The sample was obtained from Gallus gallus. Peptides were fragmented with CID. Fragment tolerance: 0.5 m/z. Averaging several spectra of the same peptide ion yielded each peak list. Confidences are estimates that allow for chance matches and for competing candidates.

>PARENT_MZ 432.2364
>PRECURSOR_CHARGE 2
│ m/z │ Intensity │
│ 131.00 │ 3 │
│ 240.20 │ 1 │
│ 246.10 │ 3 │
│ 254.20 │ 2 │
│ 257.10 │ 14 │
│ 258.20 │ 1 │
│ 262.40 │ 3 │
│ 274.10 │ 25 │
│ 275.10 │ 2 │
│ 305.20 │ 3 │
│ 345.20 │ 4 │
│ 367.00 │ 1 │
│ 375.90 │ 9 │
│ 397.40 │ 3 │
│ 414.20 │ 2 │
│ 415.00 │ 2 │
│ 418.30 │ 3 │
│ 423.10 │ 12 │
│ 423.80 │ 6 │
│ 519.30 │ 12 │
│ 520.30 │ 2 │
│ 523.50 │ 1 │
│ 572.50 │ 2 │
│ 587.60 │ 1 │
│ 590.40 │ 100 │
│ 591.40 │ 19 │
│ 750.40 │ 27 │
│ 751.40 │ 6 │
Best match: IC(+57.02)ATLSAK
Confidence in the match: 0.99
Modified residues: carbamidomethylation on C2 | Chemical formula: C36H66N10O12S | Monoisotopic mass: 862.4582 Da | Explained intensity: 89% | Backbone bonds with an ion: 5 of 7 | Residues whose order the peaks leave open: S6-K8
Marked peaks: y3 305.20, y4 418.30, y5 519.30, y6 590.40, y7 750.40, y7(2+) 375.90, b2 274.10, b3 345.20, y6-H2O 572.50, b2-NH3 257.10, a2 246.10, precursor-H2O(2+) 423.10, y5 M+1 520.30, y6 M+1 591.40, y7 M+1 751.40